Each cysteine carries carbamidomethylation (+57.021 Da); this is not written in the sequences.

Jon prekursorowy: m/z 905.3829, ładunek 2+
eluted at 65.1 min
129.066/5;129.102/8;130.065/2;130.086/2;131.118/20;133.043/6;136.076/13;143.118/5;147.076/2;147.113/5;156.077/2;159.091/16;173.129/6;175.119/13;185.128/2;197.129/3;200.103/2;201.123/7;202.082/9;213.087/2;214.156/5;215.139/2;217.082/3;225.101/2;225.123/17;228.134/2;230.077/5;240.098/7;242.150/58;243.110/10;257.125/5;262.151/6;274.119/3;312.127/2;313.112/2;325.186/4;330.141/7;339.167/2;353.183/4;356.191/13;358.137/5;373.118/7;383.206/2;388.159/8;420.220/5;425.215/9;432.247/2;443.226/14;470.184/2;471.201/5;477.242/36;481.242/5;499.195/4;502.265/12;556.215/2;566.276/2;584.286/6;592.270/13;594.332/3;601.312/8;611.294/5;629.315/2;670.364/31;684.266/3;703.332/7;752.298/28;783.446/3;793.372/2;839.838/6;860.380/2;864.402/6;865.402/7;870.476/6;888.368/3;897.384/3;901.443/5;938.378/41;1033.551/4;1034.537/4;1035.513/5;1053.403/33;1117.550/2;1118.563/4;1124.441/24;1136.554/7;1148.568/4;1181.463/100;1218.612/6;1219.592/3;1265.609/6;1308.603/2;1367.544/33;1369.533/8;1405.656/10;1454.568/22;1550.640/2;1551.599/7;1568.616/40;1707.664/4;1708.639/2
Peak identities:
175.119,y1
262.151,y2
420.220,y4
477.242,y5
592.270,y6
752.298,y7
938.378,y8
1053.403,y9
1124.441,y10
1181.463,y11
1367.544,y12
1454.568,y13
1568.616,y14
242.150,b2
356.191,b3
443.226,b4
1551.599,y14-NH3
839.838,y15-H2O++
225.123,b2-NH3
339.167,b3-NH3
425.215,b4-H2O
611.294,b5-H2O
214.156,a2
129.066,int(GA)
202.082,int(NS)
230.077,int(DGG)
243.110,int(QN)
274.119,int(SW)
312.127,int(QNS-H2O)
330.141,int(QNS)
388.159,int(NSW)
133.043,imm(C(cam))
159.091,imm(W)
Hits:
1. IQNSWGADWCDGGTSR [secure, 99%]
Modified residues: only the fixed ones; Elemental formula: C75H108N24O27S; Theoretical neutral mass: 1808.7536 Da; Bond coverage: 13 of 15; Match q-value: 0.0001; Source protein: Dipeptidyl peptidase 1 (GL50803_008741, A8B4X1); Protein positions: 442-457; Observed mass: 1808.751 Da

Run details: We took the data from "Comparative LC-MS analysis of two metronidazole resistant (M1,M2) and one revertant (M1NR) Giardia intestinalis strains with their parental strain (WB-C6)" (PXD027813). Sample origin: Giardia lamblia ATCC 50803. Sample details: material: trophozoite cells; medium: TYI-S-33; strain: WB-C6; genotype: parental, metronidazole sensitive. Digestion enzyme: trypsin. The measurements used Q Exactive Plus as the mass spectrometer and HCD for fragmentation.